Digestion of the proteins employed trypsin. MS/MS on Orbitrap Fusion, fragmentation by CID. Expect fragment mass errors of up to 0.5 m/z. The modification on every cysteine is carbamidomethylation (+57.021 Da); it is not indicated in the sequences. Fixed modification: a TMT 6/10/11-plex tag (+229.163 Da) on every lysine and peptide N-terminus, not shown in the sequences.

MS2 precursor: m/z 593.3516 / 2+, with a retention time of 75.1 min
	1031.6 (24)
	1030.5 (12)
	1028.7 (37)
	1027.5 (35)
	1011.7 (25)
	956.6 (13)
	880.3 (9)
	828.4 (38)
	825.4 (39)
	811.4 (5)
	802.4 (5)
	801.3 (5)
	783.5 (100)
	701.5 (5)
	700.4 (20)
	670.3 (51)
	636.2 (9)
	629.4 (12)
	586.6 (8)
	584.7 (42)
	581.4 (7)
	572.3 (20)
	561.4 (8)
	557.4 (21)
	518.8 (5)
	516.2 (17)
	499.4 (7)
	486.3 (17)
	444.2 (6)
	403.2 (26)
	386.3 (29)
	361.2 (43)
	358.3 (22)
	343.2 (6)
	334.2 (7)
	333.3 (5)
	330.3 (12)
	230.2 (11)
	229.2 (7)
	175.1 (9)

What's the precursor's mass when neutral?
The neutral mass is 1184.689 Da, from (m/z − 1.00728) × 2.

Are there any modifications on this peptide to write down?
None to report.

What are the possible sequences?
QQAILPMR, probability 99%

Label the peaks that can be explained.
175.1  y1
330.3  a1
358.3  b1
386.3  y3-NH3
403.2  y3
486.3  b2
499.4  y4-NH3
516.2  y4
557.4  b3
584.7  precursor-H2O++
629.4  y5
670.3  b4
700.4  y6
701.5  y6 M+1
783.5  b5
811.4  y7-NH3
828.4  y7
1011.7  b7